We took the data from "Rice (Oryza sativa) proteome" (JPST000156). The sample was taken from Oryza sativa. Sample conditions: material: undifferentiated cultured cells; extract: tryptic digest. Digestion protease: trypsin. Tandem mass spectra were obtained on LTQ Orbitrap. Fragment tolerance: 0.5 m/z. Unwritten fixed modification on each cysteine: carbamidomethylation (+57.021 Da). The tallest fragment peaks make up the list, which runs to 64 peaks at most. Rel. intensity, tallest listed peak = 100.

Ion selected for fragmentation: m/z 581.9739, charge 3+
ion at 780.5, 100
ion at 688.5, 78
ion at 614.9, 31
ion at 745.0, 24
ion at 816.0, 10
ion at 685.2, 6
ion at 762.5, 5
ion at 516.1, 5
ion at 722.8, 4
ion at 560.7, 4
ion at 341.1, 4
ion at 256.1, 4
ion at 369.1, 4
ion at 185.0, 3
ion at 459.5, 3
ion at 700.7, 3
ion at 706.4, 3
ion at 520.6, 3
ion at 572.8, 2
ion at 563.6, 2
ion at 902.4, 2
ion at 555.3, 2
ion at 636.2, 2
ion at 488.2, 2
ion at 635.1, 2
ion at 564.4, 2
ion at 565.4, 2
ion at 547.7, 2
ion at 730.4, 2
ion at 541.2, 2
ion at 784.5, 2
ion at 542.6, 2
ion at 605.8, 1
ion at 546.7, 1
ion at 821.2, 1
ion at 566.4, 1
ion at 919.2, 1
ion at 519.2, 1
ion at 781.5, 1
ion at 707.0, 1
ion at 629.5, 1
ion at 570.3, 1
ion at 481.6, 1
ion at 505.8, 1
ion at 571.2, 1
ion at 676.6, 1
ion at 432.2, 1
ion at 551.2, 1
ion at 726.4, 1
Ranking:
- LAALFPLHFVCACPK: almost certain
Mods: only the fixed ones
Precursor error: -0.1 ppm
Bond coverage: 7 of 14
Protein: ornithine carbamoyltransferase (OsJ_08078, A0A8J8XQK2)
Organism: Oryza sativa
Neutral mass: 1742.900 Da
Stretches of unproven order: P6-L7, H8-V10, C11-K15
Peaks accounted for:
| m/z | ion |
|---|---|
| 185.0 | b2 |
| 256.1 | b3 |
| 341.1 | a4 |
| 369.1 | b4 |
| 488.2 | a5 |
| 516.1 | b5 |
| 555.3 | b10++ |
| 614.9 | y10++ |
| 688.5 | y11++ |
| 726.4 | b7 |
| 745.0 | y12++ |
| 780.5 | y13++ |
| 816.0 | y14++ |